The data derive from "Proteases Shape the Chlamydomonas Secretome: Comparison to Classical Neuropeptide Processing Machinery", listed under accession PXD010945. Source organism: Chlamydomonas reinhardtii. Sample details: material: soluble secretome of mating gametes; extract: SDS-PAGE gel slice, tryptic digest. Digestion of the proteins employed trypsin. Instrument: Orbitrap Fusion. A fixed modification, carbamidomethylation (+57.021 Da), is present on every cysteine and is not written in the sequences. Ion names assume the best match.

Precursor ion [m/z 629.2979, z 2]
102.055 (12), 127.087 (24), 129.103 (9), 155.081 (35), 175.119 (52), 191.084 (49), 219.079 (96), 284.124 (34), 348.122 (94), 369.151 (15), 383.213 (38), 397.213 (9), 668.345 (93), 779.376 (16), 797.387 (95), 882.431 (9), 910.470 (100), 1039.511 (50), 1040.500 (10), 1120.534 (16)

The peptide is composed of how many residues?
11 residues.

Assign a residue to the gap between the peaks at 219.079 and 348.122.
Peak-to-peak difference 129.043; matches glutamate (E), residue mass 129.043.

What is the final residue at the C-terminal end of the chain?
That is arginine (R).

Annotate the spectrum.
y1 at 175.119 | y3 at 383.213 | y6 at 668.345 | y7 at 797.387 | y8 at 910.470 | y9 at 1039.511 | b2 at 219.079 | b3 at 348.122 | y7-18 at 779.376 | b2-64 at 155.081 | b3-64 at 284.124 | a2 at 191.084 | E immonium at 102.055

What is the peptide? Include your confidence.
1. M[Oxidation]AEIEGLDAHR (very strong)